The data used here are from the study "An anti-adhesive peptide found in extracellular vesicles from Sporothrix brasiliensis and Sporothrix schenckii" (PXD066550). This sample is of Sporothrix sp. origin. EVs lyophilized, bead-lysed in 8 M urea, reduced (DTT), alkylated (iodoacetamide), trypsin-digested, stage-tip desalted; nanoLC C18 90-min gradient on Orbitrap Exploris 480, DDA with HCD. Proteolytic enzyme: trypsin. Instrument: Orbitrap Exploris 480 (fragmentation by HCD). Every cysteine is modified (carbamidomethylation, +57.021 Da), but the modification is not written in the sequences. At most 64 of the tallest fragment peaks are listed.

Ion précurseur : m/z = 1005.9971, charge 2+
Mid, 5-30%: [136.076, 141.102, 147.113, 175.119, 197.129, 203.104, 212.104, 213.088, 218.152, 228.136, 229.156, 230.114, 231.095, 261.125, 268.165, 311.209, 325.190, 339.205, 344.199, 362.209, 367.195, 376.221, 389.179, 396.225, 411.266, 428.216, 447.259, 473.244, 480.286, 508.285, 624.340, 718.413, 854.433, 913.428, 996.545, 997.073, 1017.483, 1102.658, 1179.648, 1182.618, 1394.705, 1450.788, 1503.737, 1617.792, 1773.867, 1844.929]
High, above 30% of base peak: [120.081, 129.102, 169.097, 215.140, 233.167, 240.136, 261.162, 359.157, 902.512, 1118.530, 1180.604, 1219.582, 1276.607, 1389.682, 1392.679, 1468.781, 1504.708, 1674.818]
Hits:
1) FLTEQPDPNFENVIGYK (confidence 90%)
Mods: none
Elemental formula: C93H135N21O29
Calculated mass: 2009.9735 Da
Mass error: +3.1 ppm
Matched intensity: 28%
Order not fixed by the main ion series: F1-L2, E4-Q5, P6-D7, P8-V13, G15-Y16
Ions assigned: 120.081 (immonium F); 129.102 (y1-H2O+); 136.076 (immonium Y); 147.113 (y1+); 233.167 (a2+); 261.162 (b2+); 344.199 (b3-H2O+); 359.157 (internal TEQ); 362.209 (b3+); 367.195 (y3+); 473.244 (b4-H2O+); 480.286 (y4+); 1180.604 (y10+); 1392.679 (y12+); 1503.737 (y13-NH3+)